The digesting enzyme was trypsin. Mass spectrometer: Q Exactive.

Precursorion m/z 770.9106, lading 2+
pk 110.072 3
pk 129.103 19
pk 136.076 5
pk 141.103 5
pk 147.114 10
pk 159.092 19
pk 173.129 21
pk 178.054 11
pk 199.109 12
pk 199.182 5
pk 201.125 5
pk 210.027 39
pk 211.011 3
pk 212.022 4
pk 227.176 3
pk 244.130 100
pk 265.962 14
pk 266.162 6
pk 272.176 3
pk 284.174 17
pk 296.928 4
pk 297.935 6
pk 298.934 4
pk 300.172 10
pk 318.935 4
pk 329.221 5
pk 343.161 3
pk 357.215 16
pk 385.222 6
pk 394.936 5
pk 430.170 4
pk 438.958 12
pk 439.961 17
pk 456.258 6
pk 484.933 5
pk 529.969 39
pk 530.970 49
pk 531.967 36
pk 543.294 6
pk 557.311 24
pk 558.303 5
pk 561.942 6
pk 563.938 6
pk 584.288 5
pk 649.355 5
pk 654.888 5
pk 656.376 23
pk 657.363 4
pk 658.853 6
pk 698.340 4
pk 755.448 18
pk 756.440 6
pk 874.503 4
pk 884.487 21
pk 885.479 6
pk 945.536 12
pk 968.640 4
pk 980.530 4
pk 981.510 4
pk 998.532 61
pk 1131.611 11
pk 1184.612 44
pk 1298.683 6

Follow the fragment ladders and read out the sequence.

The 2+ precursor at m/z 770.9106 corresponds to a neutral mass of 1539.807 Da.

y ladder, read from the C-terminal end, beginning with water plus a proton (19.018):
y1 147.114: +128.096 = K
y2 284.174: +137.060 = H
y3 385.222: +101.048 = T
y4 456.258: +71.036 = A
y5 557.311: +101.053 = T
y6 656.376: +99.065 = V
y7 755.448: +99.072 = V
y8 884.487: +129.039 = E
y9 998.532: +114.045 = N
y10 1184.612: +186.080 = W
Whole peptide (MH+) minus the last y ion: 356.20 = a gap, left open

Start at 1.007 (a proton) and follow the b series from the N-terminus:
b 244.130: +243.123 = a gap that could be D + K, or R + S
b 357.215: +113.085 = L/I
b 543.294: +186.079 = W

These singly charged ions give only part of the sequence: {243.123}LWNEVVTATHK. Mass does not tell L from I, so L stands for either.

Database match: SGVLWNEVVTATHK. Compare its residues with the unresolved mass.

- SGV: calculated 243.122, observed 243.123
Total: 1539.805 Da calculated, 1539.807 Da from the precursor.

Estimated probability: 99%
Matched peaks: 110.07 is imm H; 129.10 is y1-H2O; 147.11 is y1; 159.09 is imm W; 173.13 is int(VT-CO); 201.13 is int(VT); 244.13 is b3; 266.16 is y2-H2O; 272.18 is int(LW-CO); 284.17 is y2; 300.17 is int(LW); 329.22 is a4; 343.16 is int(NEV); 357.22 is b4; 385.22 is y3; 456.26 is y4; 543.29 is b5; 557.31 is y5; 649.36 is y11^2; 656.38 is y6; 755.45 is y7; 884.49 is y8; 980.53 is y9-H2O; 981.51 is y9-NH3; 998.53 is y9; 1184.61 is y10